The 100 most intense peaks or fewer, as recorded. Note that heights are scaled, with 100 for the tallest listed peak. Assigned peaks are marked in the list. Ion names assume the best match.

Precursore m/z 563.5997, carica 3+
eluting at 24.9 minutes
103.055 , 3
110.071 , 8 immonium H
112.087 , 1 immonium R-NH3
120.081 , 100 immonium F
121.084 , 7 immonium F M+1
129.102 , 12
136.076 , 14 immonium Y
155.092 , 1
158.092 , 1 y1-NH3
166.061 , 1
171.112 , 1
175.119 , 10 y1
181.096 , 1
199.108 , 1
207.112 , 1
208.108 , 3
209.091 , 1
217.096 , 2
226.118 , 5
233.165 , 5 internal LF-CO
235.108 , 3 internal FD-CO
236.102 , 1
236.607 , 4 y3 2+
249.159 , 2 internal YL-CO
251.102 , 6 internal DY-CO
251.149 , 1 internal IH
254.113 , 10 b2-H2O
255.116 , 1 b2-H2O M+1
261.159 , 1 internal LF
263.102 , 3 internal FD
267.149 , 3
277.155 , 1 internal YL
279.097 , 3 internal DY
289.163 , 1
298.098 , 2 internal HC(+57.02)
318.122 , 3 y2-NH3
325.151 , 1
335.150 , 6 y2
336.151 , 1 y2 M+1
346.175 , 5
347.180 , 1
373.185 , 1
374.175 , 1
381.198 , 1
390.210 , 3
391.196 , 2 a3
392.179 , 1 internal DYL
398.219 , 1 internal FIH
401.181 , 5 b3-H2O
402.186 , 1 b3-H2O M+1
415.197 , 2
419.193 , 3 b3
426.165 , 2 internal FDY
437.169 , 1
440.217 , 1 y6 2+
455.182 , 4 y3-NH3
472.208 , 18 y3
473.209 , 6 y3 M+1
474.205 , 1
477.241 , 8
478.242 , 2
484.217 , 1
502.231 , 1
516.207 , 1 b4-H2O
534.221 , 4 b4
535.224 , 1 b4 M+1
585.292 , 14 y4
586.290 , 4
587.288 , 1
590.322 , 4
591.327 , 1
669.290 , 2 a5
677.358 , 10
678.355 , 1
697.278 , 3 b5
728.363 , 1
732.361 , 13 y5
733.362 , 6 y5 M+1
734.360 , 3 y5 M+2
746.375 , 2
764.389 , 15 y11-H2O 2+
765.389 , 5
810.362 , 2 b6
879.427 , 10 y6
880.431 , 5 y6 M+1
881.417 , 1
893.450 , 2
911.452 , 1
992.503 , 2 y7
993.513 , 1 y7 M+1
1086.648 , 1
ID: (+27.99)-DKFDYLFFIHC(+57.02)R
Estimated confidence: 85%
Molecular formula: C80H109N19O20S; Calculated monoisotopic mass: 1687.7817 Da; Mass error: -2.6 ppm; Matched intensity: 77%; Organism: Mus musculus

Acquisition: Material from Mus musculus was analysed. Digestion of the proteins employed trypsin. Mass spectrometer: Q Exactive HF. Fragmentation method: HCD.